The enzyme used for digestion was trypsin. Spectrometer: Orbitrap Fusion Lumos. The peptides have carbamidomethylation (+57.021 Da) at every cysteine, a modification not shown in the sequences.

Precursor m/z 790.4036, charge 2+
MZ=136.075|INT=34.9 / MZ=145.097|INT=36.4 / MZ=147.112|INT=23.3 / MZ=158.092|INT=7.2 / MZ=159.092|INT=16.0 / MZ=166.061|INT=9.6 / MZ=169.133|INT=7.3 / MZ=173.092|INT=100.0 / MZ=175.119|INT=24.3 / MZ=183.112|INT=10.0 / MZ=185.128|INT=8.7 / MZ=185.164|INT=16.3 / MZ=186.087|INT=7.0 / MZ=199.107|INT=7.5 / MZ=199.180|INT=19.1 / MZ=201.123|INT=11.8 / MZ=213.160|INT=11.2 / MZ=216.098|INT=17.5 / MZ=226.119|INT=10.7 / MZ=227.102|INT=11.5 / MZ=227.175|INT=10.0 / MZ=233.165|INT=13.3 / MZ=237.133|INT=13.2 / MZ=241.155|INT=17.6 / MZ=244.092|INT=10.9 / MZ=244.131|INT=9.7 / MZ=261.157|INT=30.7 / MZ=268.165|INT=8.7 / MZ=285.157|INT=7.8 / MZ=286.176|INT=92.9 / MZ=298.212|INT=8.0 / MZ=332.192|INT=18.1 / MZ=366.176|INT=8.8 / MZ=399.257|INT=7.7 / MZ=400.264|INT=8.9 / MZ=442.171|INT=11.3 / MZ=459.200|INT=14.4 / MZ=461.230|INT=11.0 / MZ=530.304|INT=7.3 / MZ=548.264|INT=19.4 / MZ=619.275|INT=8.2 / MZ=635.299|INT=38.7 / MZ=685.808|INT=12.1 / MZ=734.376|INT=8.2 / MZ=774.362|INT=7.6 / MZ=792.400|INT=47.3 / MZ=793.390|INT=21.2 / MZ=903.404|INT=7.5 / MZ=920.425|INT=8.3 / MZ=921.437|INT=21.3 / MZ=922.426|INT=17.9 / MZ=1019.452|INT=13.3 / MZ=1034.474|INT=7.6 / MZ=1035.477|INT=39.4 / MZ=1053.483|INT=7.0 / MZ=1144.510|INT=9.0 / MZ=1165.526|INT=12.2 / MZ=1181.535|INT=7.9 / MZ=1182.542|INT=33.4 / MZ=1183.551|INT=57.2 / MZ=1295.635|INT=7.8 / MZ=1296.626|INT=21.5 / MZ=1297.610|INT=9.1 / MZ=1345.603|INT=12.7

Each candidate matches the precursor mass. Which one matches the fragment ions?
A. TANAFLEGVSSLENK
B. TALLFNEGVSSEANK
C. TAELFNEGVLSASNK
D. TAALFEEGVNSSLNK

TALLFNEGVSSEANK, option B. Matched b and y ions per candidate: 3 for A, 13 for B, 3 for C and 4 for D.

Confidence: almost certain, 99%
Ions assigned: b2 (173.092), b3 (286.176), y6 (635.299), a2 (145.097), y2 (261.157), y1 (147.112), y5 (548.264), y3 (332.192), y4 (461.230), y2-NH3 (244.131), b3-H2O (268.165), y9 (920.425), y7 (734.376), internal ALL (298.212), y11 (1181.535), b4 (399.257), y8-NH3 (774.362), y10 (1034.474), y9-NH3 (903.404)